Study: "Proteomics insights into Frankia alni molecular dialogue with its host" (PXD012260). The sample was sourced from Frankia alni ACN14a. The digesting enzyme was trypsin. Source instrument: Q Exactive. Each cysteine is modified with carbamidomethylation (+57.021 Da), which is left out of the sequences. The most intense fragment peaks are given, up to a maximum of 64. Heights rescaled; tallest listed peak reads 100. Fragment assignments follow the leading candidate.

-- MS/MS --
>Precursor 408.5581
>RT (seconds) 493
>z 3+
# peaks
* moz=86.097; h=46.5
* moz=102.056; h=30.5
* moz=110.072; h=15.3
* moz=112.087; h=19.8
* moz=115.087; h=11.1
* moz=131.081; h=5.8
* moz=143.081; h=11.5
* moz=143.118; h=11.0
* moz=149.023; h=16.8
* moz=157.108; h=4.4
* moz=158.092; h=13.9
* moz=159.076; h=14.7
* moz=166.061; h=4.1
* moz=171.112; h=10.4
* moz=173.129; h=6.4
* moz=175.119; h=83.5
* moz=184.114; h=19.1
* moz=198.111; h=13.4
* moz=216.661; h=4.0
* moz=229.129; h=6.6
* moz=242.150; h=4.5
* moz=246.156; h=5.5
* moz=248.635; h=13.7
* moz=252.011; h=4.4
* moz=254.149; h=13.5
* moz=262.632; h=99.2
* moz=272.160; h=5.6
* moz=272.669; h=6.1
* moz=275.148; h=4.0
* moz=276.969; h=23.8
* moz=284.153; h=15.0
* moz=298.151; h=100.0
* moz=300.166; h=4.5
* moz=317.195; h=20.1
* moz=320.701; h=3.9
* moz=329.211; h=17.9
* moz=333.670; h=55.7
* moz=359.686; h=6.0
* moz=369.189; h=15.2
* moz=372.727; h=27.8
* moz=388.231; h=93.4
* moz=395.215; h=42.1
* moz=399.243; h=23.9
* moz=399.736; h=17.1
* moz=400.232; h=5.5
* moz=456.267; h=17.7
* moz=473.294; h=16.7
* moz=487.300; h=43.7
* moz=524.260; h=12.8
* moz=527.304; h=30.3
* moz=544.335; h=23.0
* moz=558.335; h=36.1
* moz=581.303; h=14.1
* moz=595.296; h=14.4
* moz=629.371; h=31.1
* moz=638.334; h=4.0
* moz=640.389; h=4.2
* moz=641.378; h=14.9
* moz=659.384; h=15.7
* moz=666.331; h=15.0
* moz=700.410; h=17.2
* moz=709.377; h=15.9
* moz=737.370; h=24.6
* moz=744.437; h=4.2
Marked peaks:
y1 175.119
y2 246.156
y3 317.195
y4 388.231
y5 487.300
y6 558.335
y7 629.371
y8 700.410
b3 395.215
b3++ 198.111
b4 524.260
b4++ 262.632
b5 595.296
b5++ 298.151
b6 666.331
b6++ 333.670
b7 737.370
b7++ 369.189
y1-H2O 157.108
y1-NH3 158.092
y2-NH3 229.129
y3-NH3 300.166
a6 638.334
a7 709.377
int. AA-CO 115.087
int. AA 143.081
int. AV-CO 143.118
int. AV 171.112
int. AAV 242.150
immonium E 102.056
immonium H 110.072
immonium R-NH3 112.087
Proposed sequence: RTHEAAAVAAAR (almost certain, 99%)
PTMs: none; Calculated mass: 1222.6531 Da; Precursor error: -0.5 ppm; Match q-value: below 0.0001; Protein match: Nicotinate phosphoribosyltransferase (FRAAL1493, Q0RQM5); Position in protein: 173-184